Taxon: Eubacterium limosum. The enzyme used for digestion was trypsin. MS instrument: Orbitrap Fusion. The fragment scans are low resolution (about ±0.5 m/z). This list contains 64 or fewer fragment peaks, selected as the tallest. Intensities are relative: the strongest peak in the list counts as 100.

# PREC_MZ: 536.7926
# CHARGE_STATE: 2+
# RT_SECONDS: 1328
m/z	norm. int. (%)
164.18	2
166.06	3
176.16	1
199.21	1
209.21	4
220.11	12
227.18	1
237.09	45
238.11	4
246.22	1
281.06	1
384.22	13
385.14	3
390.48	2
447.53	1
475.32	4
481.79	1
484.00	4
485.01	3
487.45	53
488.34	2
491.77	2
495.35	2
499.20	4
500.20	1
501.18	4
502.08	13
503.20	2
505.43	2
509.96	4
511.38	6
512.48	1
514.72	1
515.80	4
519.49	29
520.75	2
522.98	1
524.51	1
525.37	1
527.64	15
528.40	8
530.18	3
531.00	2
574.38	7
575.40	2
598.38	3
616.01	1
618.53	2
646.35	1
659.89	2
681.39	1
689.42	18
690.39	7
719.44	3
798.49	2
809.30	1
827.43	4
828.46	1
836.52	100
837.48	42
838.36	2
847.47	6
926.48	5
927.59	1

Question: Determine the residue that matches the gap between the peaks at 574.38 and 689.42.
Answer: Spacing 115.04 -> aspartate (D), residue mass 115.03.

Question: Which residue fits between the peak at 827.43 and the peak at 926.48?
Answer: The residue mass of valine (V) is 99.07, which matches the gap of 99.05.

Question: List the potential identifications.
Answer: VHFDVTQVK, secure

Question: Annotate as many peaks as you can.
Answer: y7 (836.52); y8^2 (487.45); b2 (237.09); y7 iso1 (837.48); y6 (689.42); prec-18^2 (527.64); b3 (384.22); b2-17 (220.11); y6 iso1 (690.39); y5 (574.38); b8 (926.48); a2 (209.21); b7 (827.43); y4 (475.32); b4 (499.20); b5 (598.38); b3 iso1 (385.14); y5 iso1 (575.40); b8 iso1 (927.59); b4 iso1 (500.20); b7 iso1 (828.46)

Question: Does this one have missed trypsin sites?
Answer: It has none.

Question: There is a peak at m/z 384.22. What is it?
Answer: The signal at m/z 384.22 corresponds to b3, namely the first 3 residues (VHF), charge 1+.